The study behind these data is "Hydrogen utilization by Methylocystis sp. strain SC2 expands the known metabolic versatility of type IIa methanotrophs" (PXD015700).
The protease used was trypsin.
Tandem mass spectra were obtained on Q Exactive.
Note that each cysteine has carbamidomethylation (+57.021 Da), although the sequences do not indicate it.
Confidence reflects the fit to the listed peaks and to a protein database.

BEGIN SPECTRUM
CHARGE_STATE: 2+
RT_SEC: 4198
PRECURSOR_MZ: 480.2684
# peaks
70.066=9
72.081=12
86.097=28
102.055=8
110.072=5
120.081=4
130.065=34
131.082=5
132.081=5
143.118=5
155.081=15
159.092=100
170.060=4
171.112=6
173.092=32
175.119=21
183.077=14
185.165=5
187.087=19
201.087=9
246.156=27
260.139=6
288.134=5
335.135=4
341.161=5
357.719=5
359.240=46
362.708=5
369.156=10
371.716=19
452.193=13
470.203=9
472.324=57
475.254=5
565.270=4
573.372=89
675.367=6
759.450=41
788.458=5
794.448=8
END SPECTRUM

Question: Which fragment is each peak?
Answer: y1 +R at 175.119; y2 +A at 246.156; y3 +L at 359.240; y4 +L at 472.324; y5 +T at 573.372; y6 +W at 759.450; b2 +EA at 201.087; y6-NH3++ at 371.716; b2-H2O at 183.077; b3-H2O at 369.156; b4-H2O at 470.203; a1 at 102.055; a2 at 173.092; internal-WT-CO at 260.139; internal-WT at 288.134; imm(L/I) at 86.097; imm(W) at 159.092

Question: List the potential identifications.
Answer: EAWTLLAR
Confidence: confident
Competing matches: none in contention

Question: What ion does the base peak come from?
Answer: Peak m/z 159.092 -> imm(W): the immonium ion of tryptophan.

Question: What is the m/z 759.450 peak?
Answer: m/z 759.450 is due to y6, that is, the last 6 residues (WTLLAR), charge 1+.

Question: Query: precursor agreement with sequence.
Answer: The calculated m/z equals 480.2691; accordingly, the error equals -1.4 ppm.